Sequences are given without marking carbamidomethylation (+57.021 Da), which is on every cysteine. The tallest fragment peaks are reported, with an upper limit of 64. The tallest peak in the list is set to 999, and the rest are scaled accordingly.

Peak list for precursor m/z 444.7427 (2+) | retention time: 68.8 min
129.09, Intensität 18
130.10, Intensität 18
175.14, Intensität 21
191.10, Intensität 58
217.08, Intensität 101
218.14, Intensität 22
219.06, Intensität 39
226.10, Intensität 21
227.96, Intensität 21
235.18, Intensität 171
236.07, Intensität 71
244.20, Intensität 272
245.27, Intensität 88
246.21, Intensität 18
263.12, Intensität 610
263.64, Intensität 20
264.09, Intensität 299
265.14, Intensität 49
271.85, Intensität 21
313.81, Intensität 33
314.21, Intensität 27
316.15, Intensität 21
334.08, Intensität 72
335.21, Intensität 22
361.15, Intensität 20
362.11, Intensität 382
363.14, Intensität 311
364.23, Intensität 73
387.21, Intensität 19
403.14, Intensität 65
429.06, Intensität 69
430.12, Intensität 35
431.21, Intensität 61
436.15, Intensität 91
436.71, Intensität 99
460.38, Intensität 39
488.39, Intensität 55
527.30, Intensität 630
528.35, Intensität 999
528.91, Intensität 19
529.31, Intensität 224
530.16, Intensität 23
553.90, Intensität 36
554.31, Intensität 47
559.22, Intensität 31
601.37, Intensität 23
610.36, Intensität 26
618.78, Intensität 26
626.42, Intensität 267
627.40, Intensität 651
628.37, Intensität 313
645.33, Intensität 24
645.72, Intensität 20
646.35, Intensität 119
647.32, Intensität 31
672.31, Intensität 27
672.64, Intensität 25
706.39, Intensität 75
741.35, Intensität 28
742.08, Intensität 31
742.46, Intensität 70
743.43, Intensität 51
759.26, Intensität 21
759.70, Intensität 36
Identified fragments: 528.35: b5-H2O, 627.40: b6-H2O, 527.30: y5, 263.12: b2, 362.11: b3, 628.37: b6-H2O 13C, 244.20: y2, 626.42: y6, 235.18: a2, 436.71: parent-NH3^2+, 742.46: b7, 431.21: a4, 741.35: y7, 645.33: b6, 130.10: y1-NH3, 129.09: y1-H2O
Ranked matches:
  FDVPSVPK (99%)
Modified residues: none
Share of listed intensity explained: 63%
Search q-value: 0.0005
Observed mass: 887.471 Da
Order taken from the database: P4-V6

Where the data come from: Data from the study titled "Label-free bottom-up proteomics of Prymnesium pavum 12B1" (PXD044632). Species: Prymnesium parvum. Experimental condition: strain: 12B1; material: lyophilized cell pellet; extract: tryptic peptides (urea/SDS lysate). Protease used: trypsin. MS2 spectra: CID, acquired on Orbitrap Fusion. Fragments were measured at unit resolution, so match them within 0.5 m/z.